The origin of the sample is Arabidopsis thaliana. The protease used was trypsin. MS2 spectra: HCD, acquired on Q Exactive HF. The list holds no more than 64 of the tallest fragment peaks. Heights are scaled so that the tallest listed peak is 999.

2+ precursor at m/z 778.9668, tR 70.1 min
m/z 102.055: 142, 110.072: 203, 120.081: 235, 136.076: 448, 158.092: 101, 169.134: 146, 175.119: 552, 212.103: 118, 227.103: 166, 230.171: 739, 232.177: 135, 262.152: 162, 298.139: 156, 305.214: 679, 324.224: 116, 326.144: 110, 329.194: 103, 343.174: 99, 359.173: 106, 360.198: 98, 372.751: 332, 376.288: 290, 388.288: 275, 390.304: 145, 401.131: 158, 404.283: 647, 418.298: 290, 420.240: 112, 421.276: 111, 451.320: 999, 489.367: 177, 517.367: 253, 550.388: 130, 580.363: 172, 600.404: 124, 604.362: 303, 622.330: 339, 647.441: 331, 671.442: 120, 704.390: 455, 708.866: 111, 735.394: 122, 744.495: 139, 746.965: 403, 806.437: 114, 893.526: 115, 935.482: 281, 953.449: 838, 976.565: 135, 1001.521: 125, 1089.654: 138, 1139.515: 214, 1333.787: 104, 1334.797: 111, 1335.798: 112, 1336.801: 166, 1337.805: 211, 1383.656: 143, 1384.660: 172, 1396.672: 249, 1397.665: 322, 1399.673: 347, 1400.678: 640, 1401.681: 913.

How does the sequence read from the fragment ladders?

For precursor m/z 778.9668 and charge 2+: neutral mass 1555.919 Da.

y ions in order from the C-terminus, measured from water plus a proton (19.018):
y1 451.320: +432.302 = K(+304.21)
y2 580.363: +129.043 = E
y 893.526: +313.163 = an open gap
Last y ion to MH+: 663.40 = an open gap

b series, read from the N-terminus, starting from a proton (1.007):
b1 404.283: +403.276 = V with the terminal +304.21
b2 517.367: +113.084 = L/I

From b 517.367, y 893.526 and the neutral mass: 147.04 = M(+15.99)

The steps fix [TMTpro]-VLM[Oxidation]<313.163>EK[TMTpro], where a mass stands for residues that they leave open. Read L as L or I.

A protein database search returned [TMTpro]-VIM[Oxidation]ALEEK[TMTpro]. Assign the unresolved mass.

313.163: ALE, 313.164 by calculation
Its calculated mass is 1555.914 Da, and the precursor gives 1555.919.

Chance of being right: 98%
Matched peaks: {"imm(E)": 102.055, "whole tag": 305.214, "a1": 376.288, "b1": 404.283, "y1": 451.320, "a2": 489.367, "b2": 517.367, "y2": 580.363, "b3-CH4SO": 600.404, "b4-CH4SO": 671.442, "p-CH4SO²⁺": 746.965, "y5": 893.526, "y6-CH4SO": 976.565, "y7-CH4SO": 1089.654}
Another precursor seems to contribute: [TMTpro]-LADMAEYVGQR [z=2] - y1 175.119, y3 360.198, b3 604.362, y5 622.330, b5 806.437, b6 935.482, y8 953.449, y10 1139.515